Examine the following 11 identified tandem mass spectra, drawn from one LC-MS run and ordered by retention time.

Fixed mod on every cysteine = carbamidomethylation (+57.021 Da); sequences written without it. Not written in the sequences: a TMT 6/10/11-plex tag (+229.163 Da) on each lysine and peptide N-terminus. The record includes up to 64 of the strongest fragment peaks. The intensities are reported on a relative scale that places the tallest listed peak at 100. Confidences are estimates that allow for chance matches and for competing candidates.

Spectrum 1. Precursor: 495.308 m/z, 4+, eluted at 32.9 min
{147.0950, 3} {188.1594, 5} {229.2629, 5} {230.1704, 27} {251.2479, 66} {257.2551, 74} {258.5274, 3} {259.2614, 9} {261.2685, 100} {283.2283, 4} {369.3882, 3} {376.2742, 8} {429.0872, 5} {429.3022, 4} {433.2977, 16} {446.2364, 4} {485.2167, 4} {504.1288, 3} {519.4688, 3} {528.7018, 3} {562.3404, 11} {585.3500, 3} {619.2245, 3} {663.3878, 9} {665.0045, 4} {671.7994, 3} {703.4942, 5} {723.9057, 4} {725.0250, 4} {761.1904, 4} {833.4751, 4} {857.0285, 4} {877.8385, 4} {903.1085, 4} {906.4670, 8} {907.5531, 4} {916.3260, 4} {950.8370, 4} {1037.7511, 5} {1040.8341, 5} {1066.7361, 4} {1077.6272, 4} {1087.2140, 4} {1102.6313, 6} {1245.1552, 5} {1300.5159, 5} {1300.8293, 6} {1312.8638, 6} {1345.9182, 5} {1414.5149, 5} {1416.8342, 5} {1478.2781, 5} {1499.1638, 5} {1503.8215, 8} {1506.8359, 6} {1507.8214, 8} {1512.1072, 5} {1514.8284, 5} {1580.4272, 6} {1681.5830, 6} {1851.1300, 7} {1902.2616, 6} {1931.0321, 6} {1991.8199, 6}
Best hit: KQKENTEGK - 90%
From protein: CAAX prenyl protease (MGAL_10B018540, A0A8B6HNI8) | Organism: Mytilus galloprovincialis
Identified fragments:
  230.1704 cleaved tag
  433.2977 y2
  562.3404 y3
  663.3878 y4
  376.2742 y1
  906.4670 y6

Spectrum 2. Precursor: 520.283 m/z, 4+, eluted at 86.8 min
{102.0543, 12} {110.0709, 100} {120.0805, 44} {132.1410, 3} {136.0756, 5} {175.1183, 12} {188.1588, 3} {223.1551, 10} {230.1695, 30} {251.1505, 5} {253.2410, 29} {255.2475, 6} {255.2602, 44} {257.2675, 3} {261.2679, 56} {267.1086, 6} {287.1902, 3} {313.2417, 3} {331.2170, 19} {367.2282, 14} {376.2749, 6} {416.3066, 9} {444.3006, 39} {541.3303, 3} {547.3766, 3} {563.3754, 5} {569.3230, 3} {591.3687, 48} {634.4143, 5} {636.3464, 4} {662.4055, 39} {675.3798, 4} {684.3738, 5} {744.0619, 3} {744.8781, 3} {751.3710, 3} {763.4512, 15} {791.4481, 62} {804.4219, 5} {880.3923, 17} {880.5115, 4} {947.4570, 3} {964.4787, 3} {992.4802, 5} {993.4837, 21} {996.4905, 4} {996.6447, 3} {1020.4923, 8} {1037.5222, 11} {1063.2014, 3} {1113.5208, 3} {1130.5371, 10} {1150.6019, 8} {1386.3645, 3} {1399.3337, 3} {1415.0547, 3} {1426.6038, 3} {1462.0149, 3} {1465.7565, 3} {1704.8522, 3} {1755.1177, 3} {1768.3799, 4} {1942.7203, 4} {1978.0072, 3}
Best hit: TIFAEHLSEECKR - 99%
From protein: Large subunit ribosomal protein L3e (MGAL_10B086701, A0A8B6D622) | Organism: Mytilus galloprovincialis
Identified fragments:
  110.0709 imm(H)
  791.4481 b5
  591.3687 b3
  120.0805 imm(F)
  662.4055 b4
  444.3006 b2
  230.1695 cleaved tag
  331.2170 b1
  763.4512 a5
  102.0543 imm(E)
  175.1183 y1
  1037.5222 y6
  223.1551 HL-CO internal
  416.3066 a2
  1150.6019 y7
  1020.4923 y6-NH3
  267.1086 EH internal
  563.3754 a3
  251.1505 HL internal
  634.4143 a4
  804.4219 y4-NH3
  675.3798 y3-NH3

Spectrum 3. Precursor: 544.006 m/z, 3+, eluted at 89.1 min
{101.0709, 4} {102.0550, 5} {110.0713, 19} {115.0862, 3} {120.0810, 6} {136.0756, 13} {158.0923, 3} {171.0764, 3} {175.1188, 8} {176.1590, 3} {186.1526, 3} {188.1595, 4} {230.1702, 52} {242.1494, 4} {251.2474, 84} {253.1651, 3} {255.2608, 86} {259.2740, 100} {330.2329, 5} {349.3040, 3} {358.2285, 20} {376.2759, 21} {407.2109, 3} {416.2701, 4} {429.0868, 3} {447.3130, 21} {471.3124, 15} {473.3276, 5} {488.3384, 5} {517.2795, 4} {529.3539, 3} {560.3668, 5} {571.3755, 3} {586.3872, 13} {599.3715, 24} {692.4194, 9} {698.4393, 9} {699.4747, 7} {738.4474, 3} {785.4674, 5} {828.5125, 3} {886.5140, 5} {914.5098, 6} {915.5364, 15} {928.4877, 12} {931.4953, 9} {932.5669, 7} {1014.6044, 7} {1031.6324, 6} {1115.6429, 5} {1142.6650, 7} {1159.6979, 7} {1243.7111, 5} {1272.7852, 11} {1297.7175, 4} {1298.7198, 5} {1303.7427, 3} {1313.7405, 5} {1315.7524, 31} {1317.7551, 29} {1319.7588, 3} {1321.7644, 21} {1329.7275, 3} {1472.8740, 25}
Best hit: QLQVSELRAK - 99%
From protein: Rootletin (MGAL_10B030738, A0A8B6DTX0) | Organism: Mytilus galloprovincialis
Identified fragments:
  230.1702 cleaved tag
  599.3715 b3
  376.2759 y1
  447.3130 y2
  358.2285 b1
  471.3124 b2
  586.3872 y3-NH3
  1272.7852 y9
  698.4393 b4
  932.5669 y6
  699.4747 y4-NH3
  1142.6650 y8-NH3
  1014.6044 y7-NH3
  1159.6979 y8
  914.5098 b6
  1031.6324 y7
  785.4674 b5
  330.2329 a1
  102.0550 imm(E)
  886.5140 a6
  101.0709 imm(Q)
  828.5125 y5-NH3
  571.3755 a3

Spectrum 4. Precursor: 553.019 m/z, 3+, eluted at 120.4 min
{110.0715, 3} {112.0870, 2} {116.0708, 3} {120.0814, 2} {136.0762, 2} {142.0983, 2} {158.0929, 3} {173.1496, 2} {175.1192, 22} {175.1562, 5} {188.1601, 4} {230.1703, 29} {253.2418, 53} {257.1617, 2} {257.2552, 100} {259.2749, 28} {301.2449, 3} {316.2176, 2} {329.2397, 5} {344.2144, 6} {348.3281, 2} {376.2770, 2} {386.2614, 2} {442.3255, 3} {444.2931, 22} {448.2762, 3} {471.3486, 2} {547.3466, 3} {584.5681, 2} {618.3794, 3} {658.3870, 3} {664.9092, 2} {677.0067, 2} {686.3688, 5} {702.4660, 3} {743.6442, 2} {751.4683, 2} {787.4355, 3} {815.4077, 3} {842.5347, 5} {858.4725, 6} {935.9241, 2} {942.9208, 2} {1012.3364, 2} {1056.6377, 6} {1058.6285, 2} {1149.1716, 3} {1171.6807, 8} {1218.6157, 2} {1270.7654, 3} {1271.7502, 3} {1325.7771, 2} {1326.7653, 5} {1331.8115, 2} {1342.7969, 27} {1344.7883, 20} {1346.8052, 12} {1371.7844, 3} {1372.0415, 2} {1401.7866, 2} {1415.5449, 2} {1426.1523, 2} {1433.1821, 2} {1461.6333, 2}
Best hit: VLKAEVDGLVR - 99%
From protein: Putative C1q domain containing protein MgC1q64 (MgC1q64, F0V4A1) | Organism: Mytilus galloprovincialis
Identified fragments:
  230.1703 cleaved tag
  444.2931 y4
  175.1192 y1
  858.4725 y8
  329.2397 b1
  787.4355 y7
  301.2449 a1
  1270.7654 b8
  547.3466 precursor-NH3³⁺
  658.3870 y6
  442.3255 b2
  158.0929 y1-NH3
  112.0870 imm(R-NH3)
  664.9092 y10²⁺
  257.1617 y2-NH3

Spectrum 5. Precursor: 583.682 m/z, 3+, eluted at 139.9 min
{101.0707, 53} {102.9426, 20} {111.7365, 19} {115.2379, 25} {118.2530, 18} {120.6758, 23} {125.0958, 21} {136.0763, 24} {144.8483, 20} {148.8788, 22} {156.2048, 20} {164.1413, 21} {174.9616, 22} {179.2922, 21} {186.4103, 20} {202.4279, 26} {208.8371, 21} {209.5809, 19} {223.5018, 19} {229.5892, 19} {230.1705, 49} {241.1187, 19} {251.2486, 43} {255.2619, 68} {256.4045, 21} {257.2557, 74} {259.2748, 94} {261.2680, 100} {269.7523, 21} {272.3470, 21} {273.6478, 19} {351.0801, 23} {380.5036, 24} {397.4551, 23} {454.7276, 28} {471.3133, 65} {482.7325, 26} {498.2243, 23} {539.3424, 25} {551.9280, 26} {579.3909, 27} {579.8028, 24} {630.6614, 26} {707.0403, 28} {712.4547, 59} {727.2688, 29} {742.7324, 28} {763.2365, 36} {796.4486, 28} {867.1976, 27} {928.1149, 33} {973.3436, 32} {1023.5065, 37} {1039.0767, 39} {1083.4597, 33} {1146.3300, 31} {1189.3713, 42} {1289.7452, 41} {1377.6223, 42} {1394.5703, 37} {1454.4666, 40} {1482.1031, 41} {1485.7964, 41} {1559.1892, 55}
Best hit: IQLQQLQEYK - 90%
Identified fragments:
  471.3133 b2
  712.4547 b4
  101.0707 imm(Q)
  230.1705 cleaved tag
  796.4486 y4
  539.3424 y2
  136.0763 imm(Y)

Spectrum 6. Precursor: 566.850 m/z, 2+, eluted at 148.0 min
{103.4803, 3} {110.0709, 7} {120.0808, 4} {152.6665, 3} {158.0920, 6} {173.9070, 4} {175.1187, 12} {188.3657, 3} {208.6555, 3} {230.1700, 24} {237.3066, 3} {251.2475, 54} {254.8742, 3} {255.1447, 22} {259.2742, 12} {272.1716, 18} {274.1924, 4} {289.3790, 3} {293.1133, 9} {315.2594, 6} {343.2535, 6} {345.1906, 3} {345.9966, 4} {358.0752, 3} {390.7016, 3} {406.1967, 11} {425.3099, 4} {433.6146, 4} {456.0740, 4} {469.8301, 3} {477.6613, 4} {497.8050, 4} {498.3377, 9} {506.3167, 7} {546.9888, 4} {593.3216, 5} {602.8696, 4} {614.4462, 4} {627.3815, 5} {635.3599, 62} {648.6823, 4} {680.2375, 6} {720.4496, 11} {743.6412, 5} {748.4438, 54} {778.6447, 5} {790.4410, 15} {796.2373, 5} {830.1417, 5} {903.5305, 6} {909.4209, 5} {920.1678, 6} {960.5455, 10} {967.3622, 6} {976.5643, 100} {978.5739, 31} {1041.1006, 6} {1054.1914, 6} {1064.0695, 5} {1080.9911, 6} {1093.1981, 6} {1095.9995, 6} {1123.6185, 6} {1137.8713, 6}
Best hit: LYELIPR - 99%
Identified fragments:
  635.3599 b3
  748.4438 b4
  230.1700 cleaved tag
  255.1447 y2-NH3
  272.1716 y2
  790.4410 y6
  175.1187 y1
  406.1967 YEL internal
  720.4496 a4
  498.3377 y4
  506.3167 b2
  315.2594 a1
  343.2535 b1
  158.0920 y1-NH3
  627.3815 y5

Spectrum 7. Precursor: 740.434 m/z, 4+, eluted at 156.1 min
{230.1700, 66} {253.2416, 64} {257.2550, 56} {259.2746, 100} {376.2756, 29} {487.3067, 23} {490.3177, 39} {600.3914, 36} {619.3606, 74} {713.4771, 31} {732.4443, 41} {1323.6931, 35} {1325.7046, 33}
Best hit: GTVIIIANHGDRIDIPAGALLENK - 90%
From protein: UTP--glucose-1-phosphate uridylyltransferase (MGAL_10B071031, A0A8B6ET33) | Organism: Mytilus galloprovincialis
Identified fragments:
  619.3606 y3
  230.1700 cleaved tag
  732.4443 y4
  490.3177 y2
  600.3914 b4
  713.4771 b5
  376.2756 y1
  487.3067 b3

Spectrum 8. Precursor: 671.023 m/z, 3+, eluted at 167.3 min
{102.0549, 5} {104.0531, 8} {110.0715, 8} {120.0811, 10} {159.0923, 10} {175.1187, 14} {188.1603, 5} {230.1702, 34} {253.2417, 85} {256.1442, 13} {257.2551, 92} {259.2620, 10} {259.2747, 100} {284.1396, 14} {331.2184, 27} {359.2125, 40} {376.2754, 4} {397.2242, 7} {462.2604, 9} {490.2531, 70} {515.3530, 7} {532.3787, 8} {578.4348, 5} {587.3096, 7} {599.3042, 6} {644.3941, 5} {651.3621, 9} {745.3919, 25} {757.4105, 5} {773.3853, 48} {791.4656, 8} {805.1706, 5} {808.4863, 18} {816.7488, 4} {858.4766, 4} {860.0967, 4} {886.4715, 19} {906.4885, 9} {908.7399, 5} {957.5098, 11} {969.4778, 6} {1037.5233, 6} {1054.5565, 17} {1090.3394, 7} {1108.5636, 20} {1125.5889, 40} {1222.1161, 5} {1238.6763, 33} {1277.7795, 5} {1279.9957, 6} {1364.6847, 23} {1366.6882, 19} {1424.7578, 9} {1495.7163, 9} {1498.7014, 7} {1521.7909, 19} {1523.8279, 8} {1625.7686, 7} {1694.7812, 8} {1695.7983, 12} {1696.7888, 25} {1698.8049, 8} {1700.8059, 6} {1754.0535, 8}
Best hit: EMPWLAMDFEKR - 99%
From protein: protein-disulfide reductase (MGAL_10B069306, A0A8B6C4N8) | Organism: Mytilus galloprovincialis
Identified fragments:
  490.2531 b2
  773.3853 b4
  1125.5889 y7
  359.2125 b1
  230.1702 cleaved tag
  1238.6763 y8
  745.3919 a4
  1108.5636 y7-NH3
  886.4715 b5
  808.4863 y4
  1054.5565 y6
  175.1187 y1
  284.1396 PW internal
  256.1442 PW-CO internal
  957.5098 b6
  120.0811 imm(F)
  159.0923 imm(W)
  906.4885 y5-NH3
  1424.7578 y9
  462.2604 y5²⁺
  791.4656 y4-NH3
  104.0531 imm(M)
  532.3787 y2
  587.3096 b3
  397.2242 PWL internal
  515.3530 y2-NH3
  1037.5233 y6-NH3
  599.3042 PWLAM internal
  102.0549 imm(E)
  644.3941 y3-NH3
  858.4766 a5

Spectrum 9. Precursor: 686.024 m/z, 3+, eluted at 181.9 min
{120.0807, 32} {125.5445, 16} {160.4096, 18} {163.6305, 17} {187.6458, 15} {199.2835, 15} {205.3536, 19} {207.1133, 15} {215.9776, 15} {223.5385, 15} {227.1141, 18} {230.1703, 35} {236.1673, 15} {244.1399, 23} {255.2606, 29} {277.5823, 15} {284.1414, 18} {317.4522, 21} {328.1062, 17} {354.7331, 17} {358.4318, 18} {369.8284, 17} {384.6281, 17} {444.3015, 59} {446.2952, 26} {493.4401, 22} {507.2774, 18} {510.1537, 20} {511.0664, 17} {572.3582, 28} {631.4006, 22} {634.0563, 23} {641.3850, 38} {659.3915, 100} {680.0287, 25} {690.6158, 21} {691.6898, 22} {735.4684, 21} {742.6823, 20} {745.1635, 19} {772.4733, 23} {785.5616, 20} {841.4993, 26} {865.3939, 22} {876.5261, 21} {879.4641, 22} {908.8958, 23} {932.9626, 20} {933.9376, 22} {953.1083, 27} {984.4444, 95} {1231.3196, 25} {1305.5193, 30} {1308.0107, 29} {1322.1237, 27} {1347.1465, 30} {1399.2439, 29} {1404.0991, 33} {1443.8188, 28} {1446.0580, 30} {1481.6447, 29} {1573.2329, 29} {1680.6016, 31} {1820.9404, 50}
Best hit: TLQSISNVSFEDLMSR - 90%
From protein: Uncharacterized protein (MGAL_10B048345, A0A8B6EE40) | Organism: Mytilus galloprovincialis
Identified fragments:
  659.3915 b4
  984.4444 y8
  444.3015 b2
  641.3850 b4-H2O
  230.1703 cleaved tag
  120.0807 imm(F)
  572.3582 b3
  841.4993 b6-H2O
  772.4733 b5
  244.1399 y2-H2O
  631.4006 a4

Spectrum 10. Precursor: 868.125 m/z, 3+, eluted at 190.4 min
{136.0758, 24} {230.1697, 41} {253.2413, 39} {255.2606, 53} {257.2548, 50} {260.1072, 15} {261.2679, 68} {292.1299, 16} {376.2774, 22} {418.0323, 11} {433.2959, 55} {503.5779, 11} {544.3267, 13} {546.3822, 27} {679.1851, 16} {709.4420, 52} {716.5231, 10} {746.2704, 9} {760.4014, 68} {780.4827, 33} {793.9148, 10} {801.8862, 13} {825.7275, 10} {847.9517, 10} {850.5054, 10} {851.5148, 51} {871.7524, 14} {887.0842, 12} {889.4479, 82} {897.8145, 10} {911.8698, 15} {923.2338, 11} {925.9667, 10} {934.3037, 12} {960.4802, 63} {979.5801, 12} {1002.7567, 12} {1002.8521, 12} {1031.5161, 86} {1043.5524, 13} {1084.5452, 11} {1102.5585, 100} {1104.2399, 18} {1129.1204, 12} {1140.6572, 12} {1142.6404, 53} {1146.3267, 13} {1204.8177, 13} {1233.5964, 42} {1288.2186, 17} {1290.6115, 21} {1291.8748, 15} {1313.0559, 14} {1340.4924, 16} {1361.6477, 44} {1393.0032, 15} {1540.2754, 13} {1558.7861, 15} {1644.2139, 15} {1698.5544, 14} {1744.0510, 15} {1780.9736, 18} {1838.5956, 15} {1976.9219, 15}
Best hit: SINTDEAAAMGAVYQAAYLGK - 99%
From protein: Hypoxia up-regulated protein 1 (MGAL_10B092176A, A0A8B6D4X4) | Organism: Mytilus galloprovincialis
Identified fragments:
  1102.5585 b9
  1031.5161 b8
  889.4479 b6
  760.4014 b5
  960.4802 b7
  433.2959 y2
  1142.6404 y8
  709.4420 y4
  851.5148 y6
  1361.6477 b12
  1233.5964 b10
  230.1697 cleaved tag
  780.4827 y5
  546.3822 y3
  136.0758 imm(Y)
  376.2774 y1
  1290.6115 b11
  292.1299 YQ internal
  260.1072 AMG internal
  544.3267 b3
  979.5801 y7
  1084.5452 b9-H2O

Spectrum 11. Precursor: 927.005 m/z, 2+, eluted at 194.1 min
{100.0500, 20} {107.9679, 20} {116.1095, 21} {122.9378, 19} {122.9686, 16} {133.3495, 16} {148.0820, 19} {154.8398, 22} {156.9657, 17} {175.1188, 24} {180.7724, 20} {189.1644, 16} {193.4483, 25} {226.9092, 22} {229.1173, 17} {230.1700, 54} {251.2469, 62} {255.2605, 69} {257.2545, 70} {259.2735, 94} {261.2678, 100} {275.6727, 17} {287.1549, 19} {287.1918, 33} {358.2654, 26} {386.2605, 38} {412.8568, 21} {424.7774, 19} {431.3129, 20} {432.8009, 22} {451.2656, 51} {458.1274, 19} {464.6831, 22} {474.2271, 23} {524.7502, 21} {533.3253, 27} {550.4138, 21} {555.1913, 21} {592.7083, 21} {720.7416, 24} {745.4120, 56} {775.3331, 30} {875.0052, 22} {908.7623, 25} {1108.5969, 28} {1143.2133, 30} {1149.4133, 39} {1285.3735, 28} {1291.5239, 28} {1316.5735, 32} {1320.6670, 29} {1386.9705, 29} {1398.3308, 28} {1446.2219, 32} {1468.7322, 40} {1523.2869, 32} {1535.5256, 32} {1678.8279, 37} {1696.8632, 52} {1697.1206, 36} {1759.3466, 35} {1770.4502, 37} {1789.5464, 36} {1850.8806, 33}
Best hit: GVFPDLLATSGDYLR - 90%
From protein: DDB1- and CUL4-associated factor 7 (MGAL_10B027703, A0A8B6GBR8) | Organism: Mytilus galloprovincialis
Identified fragments:
  745.4120 b5
  230.1700 cleaved tag
  451.2656 y3
  386.2605 b2
  287.1918 b1
  1320.6670 y12
  1108.5969 y10
  533.3253 b3
  358.2654 a2
  175.1188 y1

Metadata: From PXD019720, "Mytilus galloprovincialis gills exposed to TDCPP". The sample was prepared from Mytilus galloprovincialis. The sample: run type: fraction series; material: gills; mixed conditions: control, solvent control (acetone) and TDCPP 10 µg/L at 7 and 28 days; extract: high pH reversed-phase peptide fraction; fraction: fraction 6. Peptides were produced with trypsin as the protease. Measurements were performed with LTQ Orbitrap Elite as the instrument.